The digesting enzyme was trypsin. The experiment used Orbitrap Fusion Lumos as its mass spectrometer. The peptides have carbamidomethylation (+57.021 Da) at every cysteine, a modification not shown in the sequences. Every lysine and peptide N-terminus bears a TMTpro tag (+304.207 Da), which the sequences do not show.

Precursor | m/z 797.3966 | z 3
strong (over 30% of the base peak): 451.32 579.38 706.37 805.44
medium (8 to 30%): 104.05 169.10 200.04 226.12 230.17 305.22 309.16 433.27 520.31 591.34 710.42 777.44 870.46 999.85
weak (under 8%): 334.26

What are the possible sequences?
QSADVPAGTMEECMQK (confidence 0.99)

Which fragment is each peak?
805.44 = b5, 706.37 = b4, 451.32 = y1, 579.38 = y2, 710.42 = y3, 305.22 = tag ion, 591.34 = b3, 104.05 = immonium M, 226.12 = internal PAG, 870.46 = y4, 433.27 = b1, 777.44 = a5, 520.31 = b2, 169.10 = internal PA

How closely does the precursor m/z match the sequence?
Calc. m/z 797.3930, error +4.5 ppm.

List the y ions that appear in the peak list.
y1, y2, y3 and y4.

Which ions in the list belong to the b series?
b1, b2, b3, b4 and b5.